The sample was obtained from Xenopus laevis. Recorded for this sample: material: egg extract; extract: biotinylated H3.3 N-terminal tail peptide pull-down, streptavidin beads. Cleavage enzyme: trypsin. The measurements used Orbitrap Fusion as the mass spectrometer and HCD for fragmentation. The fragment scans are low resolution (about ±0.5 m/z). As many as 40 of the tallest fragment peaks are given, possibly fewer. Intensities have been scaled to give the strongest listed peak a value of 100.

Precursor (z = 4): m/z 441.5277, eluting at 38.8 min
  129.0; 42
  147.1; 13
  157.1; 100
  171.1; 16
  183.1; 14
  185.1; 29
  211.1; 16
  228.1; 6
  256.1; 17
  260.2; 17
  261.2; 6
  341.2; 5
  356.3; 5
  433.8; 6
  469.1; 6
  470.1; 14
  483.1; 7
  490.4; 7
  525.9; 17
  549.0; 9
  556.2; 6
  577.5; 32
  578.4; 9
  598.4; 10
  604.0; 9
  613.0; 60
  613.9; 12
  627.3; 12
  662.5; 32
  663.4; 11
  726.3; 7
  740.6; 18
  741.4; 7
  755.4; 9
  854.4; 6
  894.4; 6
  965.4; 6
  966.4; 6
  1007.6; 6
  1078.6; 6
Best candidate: AIVGVVAGGGRIDKPILK, 0.99
Modifications: none
Calculated monoisotopic mass: 1762.0829 Da
Explained intensity: 70%
Neutral mass: 1762.082 Da
Fragment assignments: 129.0 = y1-H2O; 147.1 = y1; 157.1 = a2; 171.1 = b4(2+); 185.1 = b2; 256.1 = a3; 260.2 = y2; 341.2 = b4; 356.3 = y3-NH3; 525.9 = b12(2+); 549.0 = y10(2+); 577.5 = y11(2+); 598.4 = y5; 604.0 = y12-H2O(2+); 613.0 = y12(2+); 662.5 = y13(2+); 740.6 = y15(2+); 1078.6 = y10-H2O